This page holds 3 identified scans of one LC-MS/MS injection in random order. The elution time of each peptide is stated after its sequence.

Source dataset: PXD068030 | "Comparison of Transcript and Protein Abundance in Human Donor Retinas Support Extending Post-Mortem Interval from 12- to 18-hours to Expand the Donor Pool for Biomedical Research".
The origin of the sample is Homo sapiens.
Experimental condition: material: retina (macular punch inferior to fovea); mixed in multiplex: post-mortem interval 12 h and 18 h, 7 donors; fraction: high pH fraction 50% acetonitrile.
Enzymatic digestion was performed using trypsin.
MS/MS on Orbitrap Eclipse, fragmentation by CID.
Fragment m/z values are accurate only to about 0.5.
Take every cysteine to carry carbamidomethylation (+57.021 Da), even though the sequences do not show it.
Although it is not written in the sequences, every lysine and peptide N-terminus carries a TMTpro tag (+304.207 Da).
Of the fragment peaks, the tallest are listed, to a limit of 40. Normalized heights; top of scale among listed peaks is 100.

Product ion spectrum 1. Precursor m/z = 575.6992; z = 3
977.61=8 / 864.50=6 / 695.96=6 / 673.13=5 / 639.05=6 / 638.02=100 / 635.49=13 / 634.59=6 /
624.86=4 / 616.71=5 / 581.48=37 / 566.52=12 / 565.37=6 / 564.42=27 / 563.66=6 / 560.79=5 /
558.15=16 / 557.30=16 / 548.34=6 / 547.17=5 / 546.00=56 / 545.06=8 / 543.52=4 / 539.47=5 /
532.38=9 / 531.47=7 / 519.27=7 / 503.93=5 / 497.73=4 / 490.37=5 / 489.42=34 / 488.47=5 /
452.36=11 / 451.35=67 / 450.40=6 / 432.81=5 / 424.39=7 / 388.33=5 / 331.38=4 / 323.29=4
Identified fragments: y1 +K at 451.35 | y2 +L at 564.42 | y3 +A at 635.49 | b5 at 864.50 | b5++ at 432.81 | b6 +I at 977.61 | b6++ at 489.42 | b7++ +L at 546.00 | b8++ +A at 581.48 | b9++ +L at 638.02 | y1 iso1 at 452.36 | y2 iso1 at 565.37
Top candidate: PLSDFILALK (high)
tR = 110.2 min

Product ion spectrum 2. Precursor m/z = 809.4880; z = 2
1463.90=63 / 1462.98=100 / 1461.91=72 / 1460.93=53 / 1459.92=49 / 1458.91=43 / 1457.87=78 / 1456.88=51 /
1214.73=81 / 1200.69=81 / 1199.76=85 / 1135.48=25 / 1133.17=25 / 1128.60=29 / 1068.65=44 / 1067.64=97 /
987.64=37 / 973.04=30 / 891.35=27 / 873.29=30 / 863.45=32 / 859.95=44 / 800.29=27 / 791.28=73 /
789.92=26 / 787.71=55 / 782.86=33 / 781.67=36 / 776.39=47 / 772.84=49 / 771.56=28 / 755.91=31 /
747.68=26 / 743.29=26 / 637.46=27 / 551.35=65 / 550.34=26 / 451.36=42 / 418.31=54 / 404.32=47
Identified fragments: y1 +K at 451.36 | y2 +V at 550.34 | y3 +S at 637.46 | y6 +PWF at 1067.64 | y7 +F at 1214.73 | b1 +V at 404.32 | b2 +F at 551.35 | precursor-H2O++ at 800.29
Top candidate: VFPWFSVK (high)
tR = 93.5 min

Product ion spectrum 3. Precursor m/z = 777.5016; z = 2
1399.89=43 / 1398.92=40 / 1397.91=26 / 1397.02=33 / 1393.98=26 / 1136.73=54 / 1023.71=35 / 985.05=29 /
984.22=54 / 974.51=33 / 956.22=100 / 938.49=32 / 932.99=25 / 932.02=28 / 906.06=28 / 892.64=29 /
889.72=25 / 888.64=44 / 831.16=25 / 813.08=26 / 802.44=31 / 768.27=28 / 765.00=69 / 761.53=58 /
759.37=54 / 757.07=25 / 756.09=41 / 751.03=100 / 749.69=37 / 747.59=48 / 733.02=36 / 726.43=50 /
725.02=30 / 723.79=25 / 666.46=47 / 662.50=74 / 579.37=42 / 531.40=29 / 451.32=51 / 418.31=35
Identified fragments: y1 +K at 451.32 | y2 +Q at 579.37 | y3 +S at 666.46 | y5 +II at 892.64 | y6 +M at 1023.71 | y7 +L at 1136.73 | b1 +L at 418.31 | b2 +L at 531.40 | b3 +M at 662.50 | b5 +II at 888.64 | b5 iso1 at 889.72
Top candidate: LLMIISQK (high)
tR = 86.7 min